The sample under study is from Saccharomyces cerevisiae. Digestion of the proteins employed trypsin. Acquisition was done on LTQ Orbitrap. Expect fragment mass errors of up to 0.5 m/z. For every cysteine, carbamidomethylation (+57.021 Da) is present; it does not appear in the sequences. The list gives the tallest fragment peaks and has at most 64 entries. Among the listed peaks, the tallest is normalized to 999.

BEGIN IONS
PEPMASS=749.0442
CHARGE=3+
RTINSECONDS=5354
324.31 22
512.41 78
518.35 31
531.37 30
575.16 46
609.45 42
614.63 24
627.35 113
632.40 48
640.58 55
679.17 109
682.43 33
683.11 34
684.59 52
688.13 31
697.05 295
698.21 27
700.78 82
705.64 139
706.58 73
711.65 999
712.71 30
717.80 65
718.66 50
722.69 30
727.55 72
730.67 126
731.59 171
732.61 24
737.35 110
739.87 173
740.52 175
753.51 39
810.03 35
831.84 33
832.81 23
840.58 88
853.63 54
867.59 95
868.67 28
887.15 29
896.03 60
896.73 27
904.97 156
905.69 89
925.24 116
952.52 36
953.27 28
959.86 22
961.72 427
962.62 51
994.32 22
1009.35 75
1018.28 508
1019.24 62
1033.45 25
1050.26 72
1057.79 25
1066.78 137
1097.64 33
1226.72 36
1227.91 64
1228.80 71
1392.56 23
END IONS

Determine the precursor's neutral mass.
2244.111 Da, obtained as 3 × (m/z − 1.00728).

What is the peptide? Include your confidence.
1. IPIIENMAHEDELIDDLHK (99%)

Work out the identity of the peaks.
m/z 324.31: b3
m/z 512.41: y4
m/z 575.16: b10++
m/z 609.45: y5-H2O
m/z 627.35: y5
m/z 632.40: b11++
m/z 679.17: y17+++
m/z 682.43: y11++
m/z 697.05: b12++
m/z 700.78: b18+++
m/z 705.64: y18-H2O+++
m/z 711.65: y18+++
m/z 740.52: y6
m/z 753.51: b13++
m/z 810.03: b14++
m/z 840.58: y14++
m/z 853.63: y7
m/z 867.59: b15++
m/z 904.97: y15++
m/z 925.24: b16++
m/z 961.72: y16++
m/z 1018.28: y17++
m/z 1050.26: b18++
m/z 1066.78: y18++
m/z 1097.64: y9
m/z 1226.72: y10